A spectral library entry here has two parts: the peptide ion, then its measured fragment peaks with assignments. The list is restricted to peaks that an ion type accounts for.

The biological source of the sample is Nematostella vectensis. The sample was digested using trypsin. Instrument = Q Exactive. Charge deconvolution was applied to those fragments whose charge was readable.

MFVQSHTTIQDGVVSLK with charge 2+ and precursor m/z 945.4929
130.086 21 y1-NH3
147.113 89 y1
242.150 21 int. IQ
251.121 94 a2
260.197 57 y2
279.116 162 b2
347.229 131 y3
378.185 24 b3
446.297 82 y4
593.275 20 b5
602.386 110 y6
712.321 24 b6-H2O
806.436 61 y15++
831.384 20 b7
845.477 33 y8
958.557 33 y9
1045.523 39 b9
1059.612 84 y10
1160.654 113 y11
1173.583 23 b10
1288.606 25 b11
1297.712 71 y12
1345.621 72 b12
1384.731 73 y13
1494.788 54 y14-H2O
1889.979 999 p
P(correct): 0.99